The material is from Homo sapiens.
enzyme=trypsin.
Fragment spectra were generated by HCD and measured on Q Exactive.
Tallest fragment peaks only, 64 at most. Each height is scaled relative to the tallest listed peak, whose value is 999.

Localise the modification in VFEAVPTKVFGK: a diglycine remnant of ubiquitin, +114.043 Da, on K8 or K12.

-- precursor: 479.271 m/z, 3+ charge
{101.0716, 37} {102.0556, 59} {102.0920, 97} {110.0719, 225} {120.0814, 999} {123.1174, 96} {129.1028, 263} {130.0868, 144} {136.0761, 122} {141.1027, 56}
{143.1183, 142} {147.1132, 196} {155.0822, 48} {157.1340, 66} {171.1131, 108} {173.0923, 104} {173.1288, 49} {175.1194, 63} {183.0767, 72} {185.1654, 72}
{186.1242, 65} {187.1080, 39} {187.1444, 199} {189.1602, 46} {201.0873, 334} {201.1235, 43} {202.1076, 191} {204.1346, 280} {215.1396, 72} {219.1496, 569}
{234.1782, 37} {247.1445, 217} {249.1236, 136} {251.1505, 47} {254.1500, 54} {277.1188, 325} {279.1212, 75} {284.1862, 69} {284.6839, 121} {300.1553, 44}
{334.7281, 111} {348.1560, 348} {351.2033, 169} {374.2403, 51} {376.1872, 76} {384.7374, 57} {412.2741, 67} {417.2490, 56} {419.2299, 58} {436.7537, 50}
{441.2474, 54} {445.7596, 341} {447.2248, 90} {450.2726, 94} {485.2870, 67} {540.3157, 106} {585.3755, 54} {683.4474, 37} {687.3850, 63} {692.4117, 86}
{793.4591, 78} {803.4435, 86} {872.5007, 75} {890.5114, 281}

The modification is located at K8, i.e. VFEAVPTK[+114.0429]VFGK. The evidence from y1 at 147.1132, y2 at 204.1346 and y3 at 351.2033 fits K8 and not K12.

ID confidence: 99%
Interpreted peaks:
102.0556,imm(E)
120.0814,imm(F)
129.1028,y1-18
130.0868,y1-17
143.1183,AV-28 internal
147.1132,y1
171.1131,AV internal
173.0923,EA-28 internal
183.0767,EA-18 internal
186.1242,y2-18
187.1080,y2-17
201.0873,EA internal
204.1346,y2
219.1496,a2
247.1445,b2
249.1236,FE-28 internal
277.1188,FE internal
300.1553,EAV internal
348.1560,FEA internal
351.2033,y3
376.1872,b3
419.2299,a4
436.7537,y7-18^2
441.2474,PTK[+114.0429] internal
445.7596,y7^2
447.2248,b4
450.2726,y4
540.3157,VPTK[+114.0429] internal
687.3850,PTK[+114.0429]VF internal
692.4117,y5
793.4591,y6
872.5007,y7-18
890.5114,y7